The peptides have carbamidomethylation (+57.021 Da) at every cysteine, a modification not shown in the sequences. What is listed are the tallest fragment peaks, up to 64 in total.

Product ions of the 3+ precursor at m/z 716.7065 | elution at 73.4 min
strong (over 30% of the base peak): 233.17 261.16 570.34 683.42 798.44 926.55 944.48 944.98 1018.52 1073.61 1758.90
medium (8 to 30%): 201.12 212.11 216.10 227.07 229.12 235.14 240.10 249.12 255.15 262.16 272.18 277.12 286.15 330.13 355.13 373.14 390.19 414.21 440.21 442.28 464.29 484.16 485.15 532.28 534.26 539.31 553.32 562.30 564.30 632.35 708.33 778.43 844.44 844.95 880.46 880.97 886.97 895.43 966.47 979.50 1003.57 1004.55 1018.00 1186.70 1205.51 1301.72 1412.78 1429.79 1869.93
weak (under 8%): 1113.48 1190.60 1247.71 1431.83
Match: LFEAEEQDLFKDIQGLPR 0.99
Mods: none
Chemical formula: C97H150N24O31
Calculated mass: 2147.0899 Da
Mass error: +3.6 ppm
Explained intensity: 65%
Cleavages seen: 14 of 17
Measured neutral mass: 2147.098 Da
Identified fragments: [(233.17, "a2"), (944.98, "y16^2 iso1"), (683.42, "y6"), (798.44, "y7"), (1073.61, "y9"), (926.55, "y8"), (944.48, "y16^2"), (1758.90, "y15"), (570.34, "y5"), (261.16, "b2"), (1869.93, "y16-18"), (442.28, "y4"), (1186.70, "y10"), (272.18, "y2"), (1301.72, "y11"), (255.15, "y2-17"), (249.12, "FE-28 internal"), (1018.00, "y17^2"), (277.12, "FE internal"), (844.44, "y14^2"), (553.32, "y5-17"), (1429.79, "y12"), (330.13, "EAE internal"), (1412.78, "y12-17")]

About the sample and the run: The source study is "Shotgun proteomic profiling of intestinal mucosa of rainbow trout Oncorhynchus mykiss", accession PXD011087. The specimen is from Oncorhynchus mykiss. Experimental condition: material: posterior intestinal mucosa; treatment: Yersinia ruckeri biotype 1 (CSF007-82) bath exposure; time: 3 days post exposure; extract: FASP tryptic digest. Protease used: trypsin. These spectra were measured on TripleTOF 5600.